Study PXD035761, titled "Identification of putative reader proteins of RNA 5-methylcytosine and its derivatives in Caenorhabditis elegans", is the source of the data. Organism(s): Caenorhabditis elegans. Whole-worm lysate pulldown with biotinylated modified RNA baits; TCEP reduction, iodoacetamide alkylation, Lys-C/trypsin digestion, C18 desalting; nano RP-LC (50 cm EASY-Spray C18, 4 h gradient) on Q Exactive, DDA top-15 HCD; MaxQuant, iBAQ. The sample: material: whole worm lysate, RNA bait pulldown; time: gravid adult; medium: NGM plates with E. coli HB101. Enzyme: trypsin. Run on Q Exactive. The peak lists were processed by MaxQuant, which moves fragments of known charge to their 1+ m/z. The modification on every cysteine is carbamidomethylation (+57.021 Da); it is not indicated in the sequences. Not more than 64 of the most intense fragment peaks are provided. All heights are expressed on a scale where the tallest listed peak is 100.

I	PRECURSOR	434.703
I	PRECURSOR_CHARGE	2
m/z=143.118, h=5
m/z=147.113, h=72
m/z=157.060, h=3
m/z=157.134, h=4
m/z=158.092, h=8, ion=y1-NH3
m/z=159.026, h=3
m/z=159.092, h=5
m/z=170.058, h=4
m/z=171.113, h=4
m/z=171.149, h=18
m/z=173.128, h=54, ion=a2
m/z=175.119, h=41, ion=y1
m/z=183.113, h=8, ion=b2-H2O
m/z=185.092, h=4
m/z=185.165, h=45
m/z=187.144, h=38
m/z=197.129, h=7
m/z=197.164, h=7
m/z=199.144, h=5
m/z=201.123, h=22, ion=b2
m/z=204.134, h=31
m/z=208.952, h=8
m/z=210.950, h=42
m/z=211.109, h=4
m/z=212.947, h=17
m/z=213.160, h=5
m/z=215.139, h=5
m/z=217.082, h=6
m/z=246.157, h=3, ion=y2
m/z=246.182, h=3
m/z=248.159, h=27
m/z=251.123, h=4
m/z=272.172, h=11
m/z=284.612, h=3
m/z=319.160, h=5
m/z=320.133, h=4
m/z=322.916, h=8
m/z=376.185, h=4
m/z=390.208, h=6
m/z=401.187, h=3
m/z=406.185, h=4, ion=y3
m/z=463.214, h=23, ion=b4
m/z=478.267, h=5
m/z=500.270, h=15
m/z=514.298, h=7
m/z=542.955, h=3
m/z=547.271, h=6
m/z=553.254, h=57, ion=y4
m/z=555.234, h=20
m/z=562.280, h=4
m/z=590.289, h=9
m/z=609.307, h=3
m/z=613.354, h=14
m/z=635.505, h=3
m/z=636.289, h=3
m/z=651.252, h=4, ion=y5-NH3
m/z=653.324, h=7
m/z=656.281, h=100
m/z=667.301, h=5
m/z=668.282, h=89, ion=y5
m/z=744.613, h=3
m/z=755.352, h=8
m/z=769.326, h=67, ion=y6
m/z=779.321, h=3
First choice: VTDFCAR (confidence 99%)
Elemental formula: C36H57N11O12S
Calculated mass: 867.3909 Da
Protein match: Centromere/kinetochore protein zw10 homolog (czw-1, Q19642)
Measured neutral mass: 867.391 Da